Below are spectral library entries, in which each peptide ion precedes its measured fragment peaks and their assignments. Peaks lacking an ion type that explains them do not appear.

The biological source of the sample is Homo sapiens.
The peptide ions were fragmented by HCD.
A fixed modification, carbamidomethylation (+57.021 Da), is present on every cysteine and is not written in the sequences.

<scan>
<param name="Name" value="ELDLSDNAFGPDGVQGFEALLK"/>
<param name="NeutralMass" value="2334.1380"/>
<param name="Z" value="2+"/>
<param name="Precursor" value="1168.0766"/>
<mz>215.139 225.123 260.198 340.151 358.161 373.281 388.144 444.318 453.237 540.266 573.361 770.325 777.454 840.373 858.382 905.510 1045.456 1061.598 1273.677 1313.682 1330.700 1477.766 1548.805 1549.807 1662.846 1663.848 1777.883 1864.907</mz>
<rel>5 5 11 17 18 6 6 10 8 7 10 8 28 26 17 19 5 30 50 6 100 56 15 16 9 11 8 11</rel>
<ion>"a2" "b2-H2O" "y2" "b3-H2O" "b3" "y3" "internal-SDNA" "y4" "b4-H2O" "b5-H2O" "y5" "b7-NH3" "y7" "b8-H2O" "b8" "y8" "b10-NH3" "y10" "y12" "y13-NH3" "y13" "y14" "y15" "y15 M+1" "y16" "y16 M+1" "y17" "y18"</ion>
</scan>
Confidence: 99%

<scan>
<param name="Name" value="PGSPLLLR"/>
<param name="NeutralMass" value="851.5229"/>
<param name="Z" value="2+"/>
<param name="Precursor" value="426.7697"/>
<mz>127.087 145.061 155.082 158.093 175.120 183.150 199.181 211.145 214.120 224.104 227.176 242.114 271.177 280.167 288.204 298.177 306.217 324.229 340.727 355.198 384.262 401.289 514.373 594.399 611.426 680.448 698.459 737.468 755.480</mz>
<rel>14 5 53 3 28 9 4 12 5 5 4 29 5 15 8 3 12 11 11 3 6 36 27 6 83 3 36 9 100</rel>
<ion>"a2" "internal-GS" "b2" "y1-NH3" "y1" "internal-PL-CO" "internal-LL-CO" "internal-PL" "a3" "b3-H2O" "internal-LL" "b3" "y2-NH3" "internal-SPL-H2O" "y2" "internal-SPL" "y5²⁺" "internal-PLL" "y6-H2O²⁺" "internal-GSPL" "y3-NH3" "y3" "y4" "y5-NH3" "y5" "y6-H2O" "y6" "y7-H2O" "y7"</ion>
</scan>
Confidence: 99%

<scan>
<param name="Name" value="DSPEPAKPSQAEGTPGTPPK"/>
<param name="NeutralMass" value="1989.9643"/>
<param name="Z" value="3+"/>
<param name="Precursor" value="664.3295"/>
<mz>129.103 147.113 169.098 175.072 199.108 200.140 226.155 227.103 244.166 282.109 297.193 298.674 313.152 323.209 341.219 429.163 513.231 578.330 596.342 609.336 697.867 736.404 754.413 772.907 781.914 837.429 883.451 954.491 1266.638</mz>
<rel>44 6 10 14 63 7 7 71 23 13 25 9 5 12 100 5 5 6 42 7 11 5 19 15 46 6 8 10 34</rel>
<ion>"y1-H2O" "y1" "internal-PA" "a2" "internal-TP" "internal-AK" "y2-H2O" "internal-PE" "y2" "b3-H2O" "internal-PAK" "y6²⁺" "internal-PSQ" "y3-H2O" "y3" "b4" "internal-PSQAE" "y6-H2O" "y6" "internal-PAKPSQ" "y14²⁺" "y8-H2O" "y8" "y16-H2O²⁺" "y16²⁺" "y17-H2O²⁺" "y9" "y10" "y13"</ion>
</scan>
Confidence: 99%